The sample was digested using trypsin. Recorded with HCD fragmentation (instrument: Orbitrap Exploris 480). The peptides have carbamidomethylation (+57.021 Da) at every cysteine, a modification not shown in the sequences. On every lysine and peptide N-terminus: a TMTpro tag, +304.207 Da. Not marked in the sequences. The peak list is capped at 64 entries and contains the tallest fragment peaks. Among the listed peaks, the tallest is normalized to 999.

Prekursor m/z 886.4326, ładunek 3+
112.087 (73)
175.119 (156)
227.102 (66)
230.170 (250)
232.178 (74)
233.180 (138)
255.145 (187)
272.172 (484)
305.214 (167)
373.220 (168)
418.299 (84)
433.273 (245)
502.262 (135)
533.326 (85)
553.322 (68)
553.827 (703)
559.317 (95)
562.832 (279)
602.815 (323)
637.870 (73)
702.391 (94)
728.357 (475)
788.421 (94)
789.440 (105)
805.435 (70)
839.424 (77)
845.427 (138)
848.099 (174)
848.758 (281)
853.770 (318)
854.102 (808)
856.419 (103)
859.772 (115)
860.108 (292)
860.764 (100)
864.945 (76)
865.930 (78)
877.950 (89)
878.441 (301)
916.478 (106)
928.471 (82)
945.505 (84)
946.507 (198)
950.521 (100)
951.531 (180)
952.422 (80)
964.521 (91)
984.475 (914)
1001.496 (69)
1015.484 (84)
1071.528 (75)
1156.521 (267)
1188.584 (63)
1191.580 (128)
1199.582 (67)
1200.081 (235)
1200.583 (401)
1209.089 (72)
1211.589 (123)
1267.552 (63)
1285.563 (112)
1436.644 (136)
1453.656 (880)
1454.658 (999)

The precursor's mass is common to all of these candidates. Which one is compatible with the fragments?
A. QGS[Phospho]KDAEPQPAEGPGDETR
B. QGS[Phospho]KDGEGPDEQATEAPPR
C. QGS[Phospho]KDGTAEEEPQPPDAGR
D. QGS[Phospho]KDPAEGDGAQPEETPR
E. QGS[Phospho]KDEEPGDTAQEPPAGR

D: QGS[Phospho]KDPAEGDGAQPEETPR. Counting the matched b and y ions gives 6 for A, 5 for B, 4 for C, 12 for D and 4 for E.

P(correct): 99%
Identified fragments:
imm. R-NH3: 112.087
y(1): 175.119
int. PE: 227.102
y(2)-NH3: 255.145
y(2): 272.172
intact tag: 305.214
y(3): 373.220
b(1): 433.273
y(4): 502.262
b(5)-H3PO4++: 553.827
b(3)-H3PO4: 559.317
b(5)++: 602.815
b(7)-H3PO4++: 637.870
b(8)-H3PO4++: 702.391
y(6): 728.357
b(10)-H3PO4++: 788.421
p-H3PO4+++: 853.770
p-H3PO4+++ isotope: 854.102
y(7): 856.419
b(13)-H3PO4++: 916.478
y(9): 984.475
y(11): 1156.521
y(12)-H2O: 1267.552
y(12): 1285.563
y(14): 1453.656
y(14) isotope: 1454.658